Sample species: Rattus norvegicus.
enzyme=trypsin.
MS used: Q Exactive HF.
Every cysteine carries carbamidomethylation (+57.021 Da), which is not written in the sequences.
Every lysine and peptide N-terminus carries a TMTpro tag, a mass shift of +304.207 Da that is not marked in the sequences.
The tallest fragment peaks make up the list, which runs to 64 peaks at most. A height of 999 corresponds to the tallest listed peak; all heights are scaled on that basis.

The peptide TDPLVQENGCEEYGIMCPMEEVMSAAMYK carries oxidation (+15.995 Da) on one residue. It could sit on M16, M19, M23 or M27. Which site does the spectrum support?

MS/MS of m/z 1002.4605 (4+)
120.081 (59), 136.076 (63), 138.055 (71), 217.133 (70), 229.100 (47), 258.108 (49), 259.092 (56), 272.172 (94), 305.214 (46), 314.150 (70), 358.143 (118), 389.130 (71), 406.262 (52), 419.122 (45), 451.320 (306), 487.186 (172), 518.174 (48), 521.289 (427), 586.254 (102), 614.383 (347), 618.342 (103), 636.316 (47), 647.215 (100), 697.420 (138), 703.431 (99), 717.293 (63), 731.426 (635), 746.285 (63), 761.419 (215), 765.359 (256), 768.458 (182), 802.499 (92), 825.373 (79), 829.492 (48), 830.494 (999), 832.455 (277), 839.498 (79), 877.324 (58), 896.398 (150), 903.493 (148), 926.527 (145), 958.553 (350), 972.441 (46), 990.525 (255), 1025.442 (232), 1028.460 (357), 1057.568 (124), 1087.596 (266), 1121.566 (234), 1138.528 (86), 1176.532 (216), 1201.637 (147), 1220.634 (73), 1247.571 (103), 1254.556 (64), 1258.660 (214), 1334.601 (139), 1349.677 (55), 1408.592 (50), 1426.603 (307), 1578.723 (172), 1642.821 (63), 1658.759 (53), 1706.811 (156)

The modified site is M27, giving TDPLVQENGCEEYGIMCPMEEVMSAAM[Oxidation]YK. M27, not M23, is consistent with y3 at 761.419, y4 at 832.455 and y6 at 990.525. The evidence from y4 at 832.455, y6 at 990.525 and y7 at 1121.566 fits M27 and not M19. M27, not M16, is consistent with y4 at 832.455, y6 at 990.525 and y7 at 1121.566.

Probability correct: 99%
Ions assigned:
| m/z | ion |
|---|---|
| 136.08 | immonium Y |
| 229.10 | internal PM |
| 258.11 | internal QE |
| 259.09 | internal EE |
| 305.21 | intact tag |
| 358.14 | internal PME |
| 389.13 | internal MCP |
| 406.26 | b1 |
| 419.12 | internal CEE |
| 451.32 | y1 |
| 487.19 | internal PMEE |
| 518.17 | internal CPME |
| 521.29 | b2 |
| 586.25 | internal PMEEV |
| 614.38 | y2 |
| 618.34 | b3 |
| 697.42 | y3-64 |
| 703.43 | a4 |
| 717.29 | internal PMEEVM |
| 731.43 | b4 |
| 761.42 | y3 |
| 768.46 | y4-64 |
| 802.50 | a5 |
| 830.49 | b5 |
| 832.46 | y4 |
| 839.50 | y5-64 |
| 903.49 | y5 |
| 926.53 | y6-64 |
| 958.55 | b6 |
| 990.53 | y6 |
| 1057.57 | y7-64 |
| 1087.60 | b7 |
| 1121.57 | y7 |
| 1201.64 | b8 |
| 1220.63 | y8 |
| 1258.66 | b9 |
| 1349.68 | y9 |
| 1642.82 | y12-64 |
| 1658.76 | b12-18 |
| 1706.81 | y12 |